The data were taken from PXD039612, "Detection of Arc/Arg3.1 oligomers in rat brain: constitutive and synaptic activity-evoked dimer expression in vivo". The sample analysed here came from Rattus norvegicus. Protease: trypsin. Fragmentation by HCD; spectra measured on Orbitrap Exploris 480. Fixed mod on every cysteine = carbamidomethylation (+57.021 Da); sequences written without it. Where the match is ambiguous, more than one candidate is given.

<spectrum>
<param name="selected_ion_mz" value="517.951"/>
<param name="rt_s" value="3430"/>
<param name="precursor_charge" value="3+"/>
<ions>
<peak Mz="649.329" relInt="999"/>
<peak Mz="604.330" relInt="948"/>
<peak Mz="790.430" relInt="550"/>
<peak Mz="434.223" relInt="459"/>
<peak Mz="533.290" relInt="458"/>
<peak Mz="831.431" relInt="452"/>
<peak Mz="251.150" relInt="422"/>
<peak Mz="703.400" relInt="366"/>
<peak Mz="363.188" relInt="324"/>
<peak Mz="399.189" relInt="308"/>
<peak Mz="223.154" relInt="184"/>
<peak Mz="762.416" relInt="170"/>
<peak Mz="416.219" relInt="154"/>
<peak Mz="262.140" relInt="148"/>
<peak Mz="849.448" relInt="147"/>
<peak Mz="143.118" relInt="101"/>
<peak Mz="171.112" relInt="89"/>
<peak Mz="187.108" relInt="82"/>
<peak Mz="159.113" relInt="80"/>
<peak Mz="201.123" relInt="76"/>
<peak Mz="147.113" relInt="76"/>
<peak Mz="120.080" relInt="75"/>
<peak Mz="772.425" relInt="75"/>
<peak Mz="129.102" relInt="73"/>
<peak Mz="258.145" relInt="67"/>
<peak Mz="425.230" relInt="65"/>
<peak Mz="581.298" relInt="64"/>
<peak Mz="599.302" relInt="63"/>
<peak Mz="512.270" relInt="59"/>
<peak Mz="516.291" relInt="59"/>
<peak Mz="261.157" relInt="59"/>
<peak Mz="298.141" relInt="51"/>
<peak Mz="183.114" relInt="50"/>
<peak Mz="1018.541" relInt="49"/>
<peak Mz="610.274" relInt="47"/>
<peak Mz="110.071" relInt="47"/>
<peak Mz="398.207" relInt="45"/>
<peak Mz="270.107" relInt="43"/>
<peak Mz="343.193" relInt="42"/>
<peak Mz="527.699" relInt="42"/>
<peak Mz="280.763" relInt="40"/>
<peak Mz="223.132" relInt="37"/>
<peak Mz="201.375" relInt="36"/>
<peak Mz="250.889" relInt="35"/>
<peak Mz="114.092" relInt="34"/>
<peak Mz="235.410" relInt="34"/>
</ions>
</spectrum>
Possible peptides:
1) HLPSVDISVAVATDK 0.99
PTMs: none; Molecular formula: C68H114N18O23; Intensity explained: 92%; Bond coverage: 11 of 14; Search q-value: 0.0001; Residues whose order the peaks leave open: H1-L2, P3-V5
Explained peaks: [(649.329, "b6"), (604.330, "y6"), (790.430, "y8"), (434.223, "y4"), (533.290, "y5"), (831.431, "b8-H2O"), (251.150, "b2"), (703.400, "y7"), (363.188, "y3"), (399.189, "PSVD internal"), (223.154, "a2"), (762.416, "b7"), (416.219, "y4-H2O"), (262.140, "y2"), (849.448, "b8"), (143.118, "VA-CO internal"), (171.112, "VA internal"), (187.108, "SV internal"), (159.113, "SV-CO internal"), (201.123, "IS internal"), (147.113, "y1"), (772.425, "y8-H2O"), (129.102, "y1-H2O"), (258.145, "y5-H2O++"), (425.230, "b8++"), (599.302, "PSVDIS internal"), (512.270, "parent-NH3+++"), (516.291, "b5-H2O"), (183.114, "IS-H2O internal"), (1018.541, "y10"), (110.071, "H immonium"), (343.193, "y7-H2O++")]